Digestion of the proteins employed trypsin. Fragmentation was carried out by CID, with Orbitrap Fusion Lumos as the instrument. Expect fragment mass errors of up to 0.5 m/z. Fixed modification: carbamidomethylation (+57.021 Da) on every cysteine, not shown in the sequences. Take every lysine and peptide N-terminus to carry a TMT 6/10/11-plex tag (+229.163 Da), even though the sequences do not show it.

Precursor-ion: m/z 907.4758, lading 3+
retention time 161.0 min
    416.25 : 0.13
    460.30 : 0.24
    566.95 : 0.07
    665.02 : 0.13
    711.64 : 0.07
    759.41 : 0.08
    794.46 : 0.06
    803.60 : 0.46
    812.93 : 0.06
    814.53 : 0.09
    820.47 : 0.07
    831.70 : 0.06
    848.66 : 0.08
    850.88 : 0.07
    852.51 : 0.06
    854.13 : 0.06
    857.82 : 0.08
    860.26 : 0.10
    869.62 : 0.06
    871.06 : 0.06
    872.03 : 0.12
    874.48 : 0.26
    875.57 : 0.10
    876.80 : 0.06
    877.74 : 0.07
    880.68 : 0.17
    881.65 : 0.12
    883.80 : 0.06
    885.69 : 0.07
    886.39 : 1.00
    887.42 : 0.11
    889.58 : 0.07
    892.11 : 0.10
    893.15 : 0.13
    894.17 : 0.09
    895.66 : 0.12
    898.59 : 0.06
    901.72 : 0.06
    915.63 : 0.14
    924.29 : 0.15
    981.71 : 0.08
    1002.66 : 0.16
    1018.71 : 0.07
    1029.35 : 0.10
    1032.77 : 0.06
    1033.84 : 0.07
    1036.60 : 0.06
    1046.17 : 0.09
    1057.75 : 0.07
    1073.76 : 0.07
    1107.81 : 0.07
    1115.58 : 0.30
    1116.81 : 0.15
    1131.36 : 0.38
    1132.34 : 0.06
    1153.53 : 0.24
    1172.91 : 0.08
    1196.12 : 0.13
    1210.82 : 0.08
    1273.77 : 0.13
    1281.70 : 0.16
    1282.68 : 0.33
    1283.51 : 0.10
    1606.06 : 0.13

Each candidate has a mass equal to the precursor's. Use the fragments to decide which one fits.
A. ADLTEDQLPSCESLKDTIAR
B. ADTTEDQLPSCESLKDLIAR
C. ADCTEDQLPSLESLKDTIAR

A, sequence ADLTEDQLPSCESLKDTIAR.

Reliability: 0.99
Identified fragments: 886.39 is b14-H2O²⁺ or b14-NH3²⁺, 803.60 is y12²⁺, 1131.36 is b16²⁺, 1115.58 is b8, 874.48 is b6, 460.30 is y4, 1153.53 is y18²⁺, 1002.66 is b7, 1281.70 is b10-H2O, 924.29 is y14²⁺, 416.25 is b2, 1273.77 is b19²⁺, 875.57 is b6 13C, 860.26 is y13²⁺, 1046.17 is y16²⁺, 981.71 is y15²⁺, 1210.82 is y19²⁺, 759.41 is b5, 1073.76 is b15²⁺, 566.95 is y8²⁺, 711.64 is y10²⁺, 901.72 is precursor-H2O³⁺, 794.46 is y12-H2O²⁺